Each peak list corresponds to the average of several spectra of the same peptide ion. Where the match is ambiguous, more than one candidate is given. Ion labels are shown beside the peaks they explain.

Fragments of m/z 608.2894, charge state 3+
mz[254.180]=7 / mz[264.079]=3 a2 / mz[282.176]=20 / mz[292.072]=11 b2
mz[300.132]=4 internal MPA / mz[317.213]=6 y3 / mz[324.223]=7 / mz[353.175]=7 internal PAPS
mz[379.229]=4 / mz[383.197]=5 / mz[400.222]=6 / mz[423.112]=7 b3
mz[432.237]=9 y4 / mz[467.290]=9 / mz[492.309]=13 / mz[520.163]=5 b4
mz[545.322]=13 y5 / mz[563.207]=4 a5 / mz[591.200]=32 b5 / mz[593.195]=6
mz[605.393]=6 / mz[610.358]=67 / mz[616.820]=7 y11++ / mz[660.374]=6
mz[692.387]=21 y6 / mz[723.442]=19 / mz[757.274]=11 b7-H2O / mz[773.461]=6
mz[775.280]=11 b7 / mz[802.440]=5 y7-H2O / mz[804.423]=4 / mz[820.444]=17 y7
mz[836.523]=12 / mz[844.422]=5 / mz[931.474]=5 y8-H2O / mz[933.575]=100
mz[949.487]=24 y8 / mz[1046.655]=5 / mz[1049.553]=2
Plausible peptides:
- MC[+57.0215]MPAPSVEQFIDAVK (99%)
Calculated monoisotopic mass: 1821.8463 Da
Share of listed intensity explained: 39%
Bond coverage: 11 of 15
Order not fixed by the main ion series: M1-C2, P6-S7, A14-K16

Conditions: The sample under study is from Zea mays. Fragmentation = CID.